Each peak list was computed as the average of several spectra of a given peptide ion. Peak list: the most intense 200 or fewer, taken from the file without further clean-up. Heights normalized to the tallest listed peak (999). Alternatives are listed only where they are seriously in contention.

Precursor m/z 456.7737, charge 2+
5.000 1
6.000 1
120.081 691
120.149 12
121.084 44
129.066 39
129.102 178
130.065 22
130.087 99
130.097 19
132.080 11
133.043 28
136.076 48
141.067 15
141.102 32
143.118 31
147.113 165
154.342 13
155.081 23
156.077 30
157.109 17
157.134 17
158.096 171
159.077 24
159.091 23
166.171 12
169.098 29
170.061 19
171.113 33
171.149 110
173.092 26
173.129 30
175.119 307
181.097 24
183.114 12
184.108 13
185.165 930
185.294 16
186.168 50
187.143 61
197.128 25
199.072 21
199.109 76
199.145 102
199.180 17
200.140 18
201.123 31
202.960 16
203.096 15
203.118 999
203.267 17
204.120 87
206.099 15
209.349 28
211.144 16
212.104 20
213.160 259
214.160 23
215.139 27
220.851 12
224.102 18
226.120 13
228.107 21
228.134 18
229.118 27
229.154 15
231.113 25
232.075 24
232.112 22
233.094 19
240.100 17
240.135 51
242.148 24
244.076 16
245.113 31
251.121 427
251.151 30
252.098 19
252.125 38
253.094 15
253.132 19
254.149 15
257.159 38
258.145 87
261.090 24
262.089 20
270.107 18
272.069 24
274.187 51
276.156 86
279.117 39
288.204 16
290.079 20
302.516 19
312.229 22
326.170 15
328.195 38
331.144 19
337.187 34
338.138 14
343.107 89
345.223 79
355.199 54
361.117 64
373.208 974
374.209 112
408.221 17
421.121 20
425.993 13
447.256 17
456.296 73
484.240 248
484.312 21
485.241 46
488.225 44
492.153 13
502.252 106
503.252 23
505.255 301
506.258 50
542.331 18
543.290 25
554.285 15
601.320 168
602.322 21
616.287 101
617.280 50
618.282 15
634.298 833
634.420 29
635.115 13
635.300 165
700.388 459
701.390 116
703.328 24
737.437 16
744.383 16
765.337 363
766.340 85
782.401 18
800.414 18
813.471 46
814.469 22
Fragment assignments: y1 = 147.113, y2 = 276.156, y3 = 373.208, y4 = 502.252, y5 = 601.320, y6 = 700.388, y7 = 813.471, b2 = 213.160, b3 = 312.229, y1-18 = 129.102, y1-17 = 130.087, y2-18 = 258.145, y3-18 = 355.199, y4-18 = 484.240, a2 = 185.165, internal VEP = 326.170, a2 13C = 186.168, b2 13C = 214.160, y3 13C = 374.209, y4-18 13C = 485.241, y4 13C = 503.252, y5 13C = 602.322, y6 13C = 701.390, y7 13C = 814.469
Top candidate: VIVVEPEK
Estimated confidence: 99%
Mods: none
Molecular formula: C42H73N9O13
Explained intensity: 37%
Backbone bonds with an ion: 7 of 7
Residues whose order the peaks leave open: none

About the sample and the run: The sample is from Escherichia coli. Fragmented using HCD.